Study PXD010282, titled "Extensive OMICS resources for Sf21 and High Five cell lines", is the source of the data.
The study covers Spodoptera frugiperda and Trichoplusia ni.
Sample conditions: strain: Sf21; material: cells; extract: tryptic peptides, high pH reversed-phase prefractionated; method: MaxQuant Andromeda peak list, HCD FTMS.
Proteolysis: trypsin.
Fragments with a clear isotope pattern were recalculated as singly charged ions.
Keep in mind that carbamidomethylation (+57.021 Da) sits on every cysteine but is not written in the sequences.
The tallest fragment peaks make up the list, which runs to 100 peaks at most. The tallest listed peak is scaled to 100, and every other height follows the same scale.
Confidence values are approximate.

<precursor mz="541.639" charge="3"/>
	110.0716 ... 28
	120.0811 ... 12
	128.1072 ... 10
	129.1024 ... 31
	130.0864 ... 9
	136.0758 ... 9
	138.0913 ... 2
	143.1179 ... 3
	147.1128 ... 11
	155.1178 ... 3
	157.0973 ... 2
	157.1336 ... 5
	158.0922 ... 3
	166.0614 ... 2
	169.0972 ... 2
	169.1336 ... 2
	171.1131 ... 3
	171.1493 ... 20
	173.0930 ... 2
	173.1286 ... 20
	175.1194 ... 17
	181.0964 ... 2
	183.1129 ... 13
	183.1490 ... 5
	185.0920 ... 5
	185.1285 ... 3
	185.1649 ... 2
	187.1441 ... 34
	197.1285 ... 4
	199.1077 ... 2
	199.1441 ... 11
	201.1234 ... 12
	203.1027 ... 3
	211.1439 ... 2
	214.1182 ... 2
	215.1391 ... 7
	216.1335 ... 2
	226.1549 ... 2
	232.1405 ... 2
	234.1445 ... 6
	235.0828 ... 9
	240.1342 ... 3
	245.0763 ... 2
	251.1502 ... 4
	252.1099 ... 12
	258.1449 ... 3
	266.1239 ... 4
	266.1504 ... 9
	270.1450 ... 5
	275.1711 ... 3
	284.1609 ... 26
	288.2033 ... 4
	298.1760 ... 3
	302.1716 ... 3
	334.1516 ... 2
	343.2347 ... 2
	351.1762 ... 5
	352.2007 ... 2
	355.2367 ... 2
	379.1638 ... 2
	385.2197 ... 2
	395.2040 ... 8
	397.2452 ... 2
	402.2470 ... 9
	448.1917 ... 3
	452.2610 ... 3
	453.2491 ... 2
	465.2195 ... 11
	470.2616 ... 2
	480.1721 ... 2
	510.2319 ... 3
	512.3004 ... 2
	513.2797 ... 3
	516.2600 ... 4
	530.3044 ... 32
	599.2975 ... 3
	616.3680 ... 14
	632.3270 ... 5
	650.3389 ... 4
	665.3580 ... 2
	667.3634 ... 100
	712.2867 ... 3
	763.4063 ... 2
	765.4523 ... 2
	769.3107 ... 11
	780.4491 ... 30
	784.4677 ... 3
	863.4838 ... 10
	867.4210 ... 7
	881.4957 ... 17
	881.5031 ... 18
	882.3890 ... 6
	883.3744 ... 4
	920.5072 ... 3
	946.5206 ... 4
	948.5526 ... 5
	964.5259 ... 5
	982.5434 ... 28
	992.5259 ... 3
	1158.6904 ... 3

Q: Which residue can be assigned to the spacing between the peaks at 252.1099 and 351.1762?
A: Observed difference: 99.0663. Matching residue: valine (V). Residue mass: 99.0684.

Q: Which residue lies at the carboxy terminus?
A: K = lysine.

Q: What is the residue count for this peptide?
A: 15 residues.

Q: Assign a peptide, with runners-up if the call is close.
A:
#1 NHVNPIGFKPTALSK - high

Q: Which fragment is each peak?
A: y1-H2O (129.1024) | H immonium (110.0716) | y6 (616.3680) | b2 (252.1099) | F immonium (120.0811) | y4-NH3²⁺ (201.1234) | b4 (465.2195) | y1 (147.1128) | y1-NH3 (130.0864) | b2-NH3 (235.0828) | y2 (234.1445) | b3 (351.1762) | y9 (948.5526) | b4-NH3 (448.1917) | y11 (1158.6904) | y2-H2O (216.1335) | b3-NH3 (334.1516)

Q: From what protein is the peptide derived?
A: Ribosome biogenesis protein NOP53 (LOC118278175, A0A9R0DHB7, Spodoptera frugiperda), residues 103 to 117 (not unique: other genes encoding it, 2).

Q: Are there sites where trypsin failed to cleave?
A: No.

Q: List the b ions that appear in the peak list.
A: b2, b3 and b4.

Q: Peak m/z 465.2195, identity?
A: For m/z 465.2195, the assignment is b4: the first 4 residues (NHVN), charge 1+.